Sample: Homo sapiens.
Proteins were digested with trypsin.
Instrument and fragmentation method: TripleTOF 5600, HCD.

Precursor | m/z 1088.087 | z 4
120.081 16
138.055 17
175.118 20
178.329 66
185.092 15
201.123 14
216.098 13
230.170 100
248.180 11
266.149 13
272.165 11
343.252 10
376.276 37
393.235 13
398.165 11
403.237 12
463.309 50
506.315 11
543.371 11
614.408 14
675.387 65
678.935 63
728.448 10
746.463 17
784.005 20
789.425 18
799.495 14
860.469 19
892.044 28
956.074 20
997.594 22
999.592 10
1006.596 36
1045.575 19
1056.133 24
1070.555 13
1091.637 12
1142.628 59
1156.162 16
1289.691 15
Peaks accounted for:
  376.276 y1 +K[+229.1629]
  463.309 y2 +S
  675.387 y4 +PD
  789.425 y5 +N
  860.469 y6 +A
  343.252 b1 +[+229.1629]-L
  543.371 b3 +TV
  614.408 b4 +A
  728.448 b6 +GG
  799.495 b7 +A
  999.592 b9 +IS
  678.935 b10 2+ +K[+229.1629]
  784.005 b12 2+ +PL
  892.044 b14 2+ +TD
  956.074 b15 2+ +Q
  1006.596 b16 2+ +T
  1056.133 b17 2+ +V
  1091.637 b18 2+ +A
  1156.162 b19 2+ +E
  1070.555 y8-H2O
  997.594 b16-H2O 2+
  201.123 int(TV)
  216.098 int(SQ)
  398.165 int(ANPD)
  120.081 immonium F
  230.170 intact tag
Possible sequences: {"[+229.1629]-LTVAGGAISK[+229.1629]PLTDQTVAESQEAVFEC[+57.0215]EVANPDSK[+229.1629]": "90%"}
Mods: a TMT 6/10/11-plex tag on the N-terminus, a TMT 6/10/11-plex tag on K10, carbamidomethylation on C27 and a TMT 6/10/11-plex tag on K35; Chemical formula: C180[13C]12H313N44[15N]3O64S; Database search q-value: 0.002; Species: Homo sapiens; Precursor neutral mass: 4348.319 Da